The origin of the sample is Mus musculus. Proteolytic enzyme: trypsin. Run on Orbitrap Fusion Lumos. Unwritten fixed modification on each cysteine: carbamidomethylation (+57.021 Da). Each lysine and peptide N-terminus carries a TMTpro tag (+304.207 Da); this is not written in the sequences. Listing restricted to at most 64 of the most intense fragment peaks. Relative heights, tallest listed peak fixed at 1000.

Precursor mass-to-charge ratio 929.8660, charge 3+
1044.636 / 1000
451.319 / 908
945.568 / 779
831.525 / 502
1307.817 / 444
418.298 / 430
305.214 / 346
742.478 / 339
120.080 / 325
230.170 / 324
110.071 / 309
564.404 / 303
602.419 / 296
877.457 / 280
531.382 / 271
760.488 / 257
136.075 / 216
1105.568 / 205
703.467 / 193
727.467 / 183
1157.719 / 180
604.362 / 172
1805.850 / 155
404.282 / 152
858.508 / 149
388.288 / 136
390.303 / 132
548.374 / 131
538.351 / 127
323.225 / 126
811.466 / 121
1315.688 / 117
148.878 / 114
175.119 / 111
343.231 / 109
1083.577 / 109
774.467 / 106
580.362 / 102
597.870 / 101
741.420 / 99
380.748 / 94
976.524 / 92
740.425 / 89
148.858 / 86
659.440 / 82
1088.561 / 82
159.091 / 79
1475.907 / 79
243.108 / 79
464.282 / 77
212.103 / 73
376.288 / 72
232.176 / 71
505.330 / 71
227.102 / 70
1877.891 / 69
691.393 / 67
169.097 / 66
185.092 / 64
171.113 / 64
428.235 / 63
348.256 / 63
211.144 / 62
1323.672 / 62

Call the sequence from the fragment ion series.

Taking the precursor at m/z 929.8660 with its charge of 3+, we get a neutral mass of 2786.576 Da.

y-ion series, C-terminus onward, starting at 19.018 (water plus a proton):
y1 451.319: +432.301 = K(+304.21)
y2 564.404: +113.085 = L/I
y3 727.467: +163.063 = Y
y4 858.508: +131.041 = M
y6 1088.561: +230.053 = tentatively D + D
y? 1315.688: +227.127 = maybe A + R, or L/I + N, or Q + V; order not shown
Remaining mass between the last y ion and MH+: 1471.90 = an unassigned stretch

b series (read from the N-terminus; start 1.007, a proton):
b1 418.298: +417.291 = L/I with the terminal +304.21
b2 531.382: +113.084 = L/I
b3 602.419: +71.037 = A
b4 703.467: +101.048 = T
b5 760.488: +57.021 = G
b6 831.525: +71.037 = A
b7 945.568: +114.043 = N
b8 1044.636: +99.068 = V
b9 1157.719: +113.083 = L/I

Joining the ladders at b 1157.719 and y 1315.688: 315.18 = an unassigned stretch

Combined: LLATGANVL[gap 315.18][gap 227.127][gap 230.053]MYLK. These steps give only the mass of each gap. I and L are not distinguished.

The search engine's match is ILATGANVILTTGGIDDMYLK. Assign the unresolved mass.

315.18 Da is LTT, whose residues add up to 315.179.
227.127 Da is GGI, whose residues add up to 227.127.
230.053 Da is DD, whose residues add up to 230.054.
The peptide's calculated mass is 2786.575 Da.

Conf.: 0.99
Fragment assignments: Y immonium (136.075); GI internal (171.113); GAN internal (243.108); tag ion (305.214); a1 (390.303); b1 (418.298); y1 (451.319); b2 (531.382); y2 (564.404); b3 (602.419); b4 (703.467); y3 (727.467); b5-H2O (742.478); b5 (760.488); b6 (831.525); y4 (858.508); b7 (945.568); b8 (1044.636); y6 (1088.561); b9 (1157.719); y9 (1315.688)